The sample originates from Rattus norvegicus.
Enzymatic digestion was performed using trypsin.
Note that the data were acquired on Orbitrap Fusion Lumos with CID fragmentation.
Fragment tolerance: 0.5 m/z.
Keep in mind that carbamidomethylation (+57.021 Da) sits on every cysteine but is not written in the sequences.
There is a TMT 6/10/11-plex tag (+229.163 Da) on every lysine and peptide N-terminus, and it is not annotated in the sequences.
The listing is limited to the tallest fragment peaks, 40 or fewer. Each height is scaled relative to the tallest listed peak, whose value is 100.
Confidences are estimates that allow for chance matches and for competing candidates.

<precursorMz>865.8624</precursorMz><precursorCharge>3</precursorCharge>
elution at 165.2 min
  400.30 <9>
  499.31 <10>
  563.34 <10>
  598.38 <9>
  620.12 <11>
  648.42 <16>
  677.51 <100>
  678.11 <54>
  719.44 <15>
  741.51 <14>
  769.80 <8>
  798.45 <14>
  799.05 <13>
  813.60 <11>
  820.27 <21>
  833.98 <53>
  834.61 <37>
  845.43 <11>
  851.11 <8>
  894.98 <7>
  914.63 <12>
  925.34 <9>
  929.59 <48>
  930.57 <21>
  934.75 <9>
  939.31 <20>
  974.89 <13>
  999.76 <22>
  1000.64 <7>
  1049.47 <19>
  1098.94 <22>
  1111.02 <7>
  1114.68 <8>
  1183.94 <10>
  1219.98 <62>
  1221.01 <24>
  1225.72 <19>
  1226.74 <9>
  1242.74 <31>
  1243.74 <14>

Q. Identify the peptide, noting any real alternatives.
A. GIVVGIKLDQGGAPLAGTNK (secure)

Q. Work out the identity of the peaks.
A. 400.30 = b2, 499.31 = b3, 563.34 = b7^2, 598.38 = b4, 620.12 = b8^2, 648.42 = y4, 677.51 = b9^2, 719.44 = y5, 741.51 = b10^2, 769.80 = b11^2, 798.45 = b12^2, 833.98 = b13^2, 914.63 = y14^2, 929.59 = y7, 930.57 = y7 isotope, 939.31 = b15^2, 974.89 = b16^2, 999.76 = y16^2, 1049.47 = y17^2, 1098.94 = y18^2, 1111.02 = b19^2, 1114.68 = y10, 1225.72 = y11-NH3, 1226.74 = y11-NH3 isotope, 1242.74 = y11, 1243.74 = y11 isotope

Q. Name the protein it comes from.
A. Fructose-bisphosphate aldolase B (Aldob, P00884), residues 102 to 121.